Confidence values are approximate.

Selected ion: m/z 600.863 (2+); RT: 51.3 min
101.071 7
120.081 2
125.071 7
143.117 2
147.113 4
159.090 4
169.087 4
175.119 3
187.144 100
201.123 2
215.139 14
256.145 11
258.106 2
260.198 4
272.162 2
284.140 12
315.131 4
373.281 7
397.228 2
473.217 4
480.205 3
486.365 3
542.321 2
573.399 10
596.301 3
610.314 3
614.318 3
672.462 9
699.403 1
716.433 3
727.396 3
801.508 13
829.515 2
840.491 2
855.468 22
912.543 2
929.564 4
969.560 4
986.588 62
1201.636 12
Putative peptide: TIGQEVSILLK
Confidence: 99%
Alternative assignments: none close
Modified residues: none
Molecular formula: C54H97N13O17
Intensity explained: 70%
Bond coverage: 9 of 10
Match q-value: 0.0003
Precursor neutral mass: 1199.711 Da
Peak assignments:
imm Q 101.071
y1 147.113
a2 187.144
SI internal 201.123
b2 215.139
y2 260.198
b3 272.162
GQE internal 315.131
y3 373.281
y4 486.365
y5 573.399
b6-H2O 610.314
y6 672.462
y7 801.508
y8-NH3 912.543
y8 929.564
y9-NH3 969.560
y9 986.588

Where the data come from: Digestion enzyme: trypsin.